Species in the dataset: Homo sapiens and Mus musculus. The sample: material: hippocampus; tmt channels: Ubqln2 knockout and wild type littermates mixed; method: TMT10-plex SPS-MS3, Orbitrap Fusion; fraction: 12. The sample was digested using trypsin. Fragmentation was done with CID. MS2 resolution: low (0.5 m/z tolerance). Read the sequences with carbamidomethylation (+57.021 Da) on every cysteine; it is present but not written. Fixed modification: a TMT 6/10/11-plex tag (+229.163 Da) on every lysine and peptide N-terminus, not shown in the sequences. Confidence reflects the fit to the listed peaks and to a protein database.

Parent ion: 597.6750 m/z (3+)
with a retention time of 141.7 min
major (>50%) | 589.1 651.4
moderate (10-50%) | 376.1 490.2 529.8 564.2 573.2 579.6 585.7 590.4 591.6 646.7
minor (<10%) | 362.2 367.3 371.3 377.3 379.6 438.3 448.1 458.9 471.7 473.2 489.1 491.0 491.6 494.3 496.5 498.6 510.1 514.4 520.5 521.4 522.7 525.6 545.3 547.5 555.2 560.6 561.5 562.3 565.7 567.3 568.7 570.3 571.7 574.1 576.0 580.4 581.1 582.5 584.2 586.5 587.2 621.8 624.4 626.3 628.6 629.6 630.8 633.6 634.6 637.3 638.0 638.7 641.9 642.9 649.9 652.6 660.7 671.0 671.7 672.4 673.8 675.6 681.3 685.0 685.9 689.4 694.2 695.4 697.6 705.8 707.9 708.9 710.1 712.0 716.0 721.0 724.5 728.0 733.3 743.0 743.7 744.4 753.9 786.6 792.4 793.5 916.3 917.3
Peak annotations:
* 376.1 = y1+
* 490.2 = y2+
* 589.1 = y3+
* 733.3 = y5+
* 494.3 = b7++
* 529.8 = b8++
* 573.2 = b9++
* 651.4 = b11++
* 708.9 = b12++
* 564.2 = b9-H2O++
* 591.6 = precursor-H2O+++
* 491.0 = y2+ 13C
Matches:
  VGMLLDEASGVNK (near certain)
Formula: C72[13C]8H137N17[15N]2O24S | Precursor error: +1.0 ppm | Share of listed intensity explained: 46% | Backbone bonds with an ion: 6 of 12 | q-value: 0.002 | Taxon: Mus musculus | Order not shown by the fragments: V1-E7